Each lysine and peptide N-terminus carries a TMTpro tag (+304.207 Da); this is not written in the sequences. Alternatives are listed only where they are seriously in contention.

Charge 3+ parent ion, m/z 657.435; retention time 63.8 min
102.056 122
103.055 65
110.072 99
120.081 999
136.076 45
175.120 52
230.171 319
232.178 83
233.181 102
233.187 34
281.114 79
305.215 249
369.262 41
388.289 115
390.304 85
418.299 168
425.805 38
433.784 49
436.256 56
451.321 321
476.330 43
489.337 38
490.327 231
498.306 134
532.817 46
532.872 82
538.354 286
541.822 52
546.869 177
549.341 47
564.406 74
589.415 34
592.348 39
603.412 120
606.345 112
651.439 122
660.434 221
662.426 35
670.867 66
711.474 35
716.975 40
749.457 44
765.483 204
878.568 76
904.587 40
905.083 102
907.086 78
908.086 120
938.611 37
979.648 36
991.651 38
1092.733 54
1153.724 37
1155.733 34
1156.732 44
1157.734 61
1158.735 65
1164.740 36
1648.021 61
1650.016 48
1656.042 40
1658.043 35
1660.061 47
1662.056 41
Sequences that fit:
1. LKELINISK	99%
Modified residues: only the fixed ones
Cleavages seen: 8 of 8
Species: Mus musculus
Precursor neutral mass: 1969.283 Da
Residues whose order the peaks leave open: none
Fragment ions: 102.056 imm E, 305.215 intact tag, 390.304 a1, 418.299 b1, 425.805 b2^2, 451.321 y1, 490.327 b3^2, 538.354 y2, 546.869 b4^2, 603.412 b5^2, 651.439 y3, 660.434 b6^2, 716.975 b7^2, 765.483 y4, 878.568 y5, 979.648 b3, 991.651 y6, 1092.733 b4

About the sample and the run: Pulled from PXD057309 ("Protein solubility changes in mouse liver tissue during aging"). Sample origin: Mus musculus. The digesting enzyme was trypsin. Mass spectrometer Orbitrap Exploris 480, fragmentation HCD.